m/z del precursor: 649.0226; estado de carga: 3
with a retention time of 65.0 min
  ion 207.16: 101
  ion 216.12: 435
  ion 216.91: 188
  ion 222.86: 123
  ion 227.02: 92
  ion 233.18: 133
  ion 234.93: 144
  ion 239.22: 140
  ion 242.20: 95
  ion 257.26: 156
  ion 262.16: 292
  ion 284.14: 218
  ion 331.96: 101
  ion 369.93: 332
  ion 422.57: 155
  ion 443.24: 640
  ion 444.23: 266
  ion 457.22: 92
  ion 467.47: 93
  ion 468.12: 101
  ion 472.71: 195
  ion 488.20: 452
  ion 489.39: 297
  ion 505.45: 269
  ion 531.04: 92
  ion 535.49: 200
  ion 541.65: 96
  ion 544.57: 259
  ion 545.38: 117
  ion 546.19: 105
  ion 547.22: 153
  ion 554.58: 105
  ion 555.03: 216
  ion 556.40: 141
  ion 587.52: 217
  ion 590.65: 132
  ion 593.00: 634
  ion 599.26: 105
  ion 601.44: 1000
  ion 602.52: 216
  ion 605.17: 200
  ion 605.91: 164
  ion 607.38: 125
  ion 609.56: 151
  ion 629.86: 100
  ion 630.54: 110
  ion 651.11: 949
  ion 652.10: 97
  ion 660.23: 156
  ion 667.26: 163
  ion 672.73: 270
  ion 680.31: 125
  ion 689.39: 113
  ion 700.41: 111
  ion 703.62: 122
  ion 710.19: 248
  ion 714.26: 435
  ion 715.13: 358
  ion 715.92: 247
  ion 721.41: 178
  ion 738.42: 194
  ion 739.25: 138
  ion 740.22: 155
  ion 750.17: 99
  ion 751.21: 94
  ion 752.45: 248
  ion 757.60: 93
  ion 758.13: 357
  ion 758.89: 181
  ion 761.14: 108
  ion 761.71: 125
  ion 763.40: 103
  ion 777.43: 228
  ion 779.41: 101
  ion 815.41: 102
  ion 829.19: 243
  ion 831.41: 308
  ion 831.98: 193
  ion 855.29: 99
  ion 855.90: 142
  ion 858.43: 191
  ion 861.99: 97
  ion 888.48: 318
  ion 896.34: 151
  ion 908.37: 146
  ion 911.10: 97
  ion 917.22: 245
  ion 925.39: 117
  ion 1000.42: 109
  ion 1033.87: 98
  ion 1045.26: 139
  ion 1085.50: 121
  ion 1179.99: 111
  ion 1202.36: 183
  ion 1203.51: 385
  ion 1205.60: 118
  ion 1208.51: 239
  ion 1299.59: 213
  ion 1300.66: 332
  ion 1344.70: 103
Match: GLLFSKPDSDFHLIISR 99%
Modifications: none
Calculated mass: 1944.0469 Da
Precursor error: -0.5 ppm
Bond coverage: 11 of 16
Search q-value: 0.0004
Precursor neutral mass: 1944.046 Da
Assignments: 262.16 [y2 +SR] | 488.20 [y4 +II] | 601.44 [y5 +L] | 738.42 [y6 +H] | 369.93 [y6^2] | 1000.42 [y8 +DF] | 544.57 [y9^2 +S] | 1299.59 [y11 +PD] | 714.26 [y12^2 +K] | 758.13 [y13^2 +S] | 831.41 [y14^2 +F] | 284.14 [b3 +GLL] | 216.12 [b4^2 +F] | 858.43 [b8] | 531.04 [b10^2 +SD] | 1344.70 [b12 +FH] | 602.52 [y5+i]

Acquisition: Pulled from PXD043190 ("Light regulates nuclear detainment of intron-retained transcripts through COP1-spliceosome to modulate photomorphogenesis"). Organism of origin: Arabidopsis thaliana. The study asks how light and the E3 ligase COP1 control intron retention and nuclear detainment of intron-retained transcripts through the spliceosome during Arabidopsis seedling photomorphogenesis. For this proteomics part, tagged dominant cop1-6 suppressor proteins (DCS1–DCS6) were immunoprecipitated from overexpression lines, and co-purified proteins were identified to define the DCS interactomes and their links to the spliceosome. Protein digestion was performed with trypsin. Which instrument and fragmentation? Orbitrap Fusion and HCD. Fragments were measured at unit resolution, so match them within 0.5 m/z.